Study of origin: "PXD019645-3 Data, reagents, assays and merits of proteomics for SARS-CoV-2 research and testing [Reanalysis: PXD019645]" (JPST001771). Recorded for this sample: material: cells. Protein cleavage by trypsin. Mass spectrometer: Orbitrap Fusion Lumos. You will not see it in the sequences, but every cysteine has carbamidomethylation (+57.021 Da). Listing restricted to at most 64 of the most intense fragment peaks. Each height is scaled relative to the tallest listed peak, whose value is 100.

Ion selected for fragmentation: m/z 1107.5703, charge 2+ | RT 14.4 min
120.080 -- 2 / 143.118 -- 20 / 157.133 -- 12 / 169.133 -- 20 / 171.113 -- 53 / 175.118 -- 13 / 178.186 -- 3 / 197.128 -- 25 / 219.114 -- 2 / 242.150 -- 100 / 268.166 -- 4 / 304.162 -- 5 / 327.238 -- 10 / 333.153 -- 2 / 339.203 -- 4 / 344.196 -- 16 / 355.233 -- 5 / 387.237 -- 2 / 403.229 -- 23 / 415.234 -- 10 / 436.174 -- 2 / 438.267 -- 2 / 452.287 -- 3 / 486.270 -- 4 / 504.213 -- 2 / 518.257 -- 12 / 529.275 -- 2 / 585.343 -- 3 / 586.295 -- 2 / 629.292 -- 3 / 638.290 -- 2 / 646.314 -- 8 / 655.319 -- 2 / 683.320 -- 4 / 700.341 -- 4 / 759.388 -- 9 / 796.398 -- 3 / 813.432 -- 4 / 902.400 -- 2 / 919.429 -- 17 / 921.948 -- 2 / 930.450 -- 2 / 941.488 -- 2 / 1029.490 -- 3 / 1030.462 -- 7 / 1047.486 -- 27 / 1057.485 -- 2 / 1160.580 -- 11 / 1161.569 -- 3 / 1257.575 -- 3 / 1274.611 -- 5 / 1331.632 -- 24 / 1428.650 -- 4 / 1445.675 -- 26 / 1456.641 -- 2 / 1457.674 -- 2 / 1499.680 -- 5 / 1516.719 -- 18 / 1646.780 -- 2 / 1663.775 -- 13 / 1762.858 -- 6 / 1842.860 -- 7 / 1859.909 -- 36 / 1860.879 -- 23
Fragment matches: b3 = 242.150; b2 = 171.113; y16 = 1859.909; y8 = 1047.486; y12 = 1445.675; PV internal = 197.128; y11 = 1331.632; y3 = 403.229; PV-CO internal = 169.133; a2 = 143.118; y13 = 1516.719; y7 = 919.429; PVF internal = 344.196; y14 = 1663.775; y1 = 175.118; y4 = 518.257; y9 = 1160.580; a4 = 327.238; PVFA internal = 415.234; y5 = 646.314; y8-NH3 = 1030.462; y16-NH3 = 1842.860; y15 = 1762.858; y10 = 1274.611; y13-NH3 = 1499.680; b4 = 355.233; y2 = 304.162; y12-NH3 = 1428.650; b5 = 452.287; y10-NH3 = 1257.575; y5-NH3 = 629.292; y16-NH3 2+ = 921.948; FAN internal = 333.153; FA internal = 219.114; y16 2+ = 930.450; PVFANG internal = 586.295; imm(F) = 120.080; y7-NH3 = 902.400; PVFAN internal = 529.275
Best match: AVAIPVFANGNIQCLQDVER
Probability: 0.99
Modified residues: only the fixed ones
Elemental formula: C96H156N28O30S
Calculated monoisotopic mass: 2213.1263 Da
Error: -0.1 ppm
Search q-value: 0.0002
Stretches of unproven order: A1-V2, C14-L15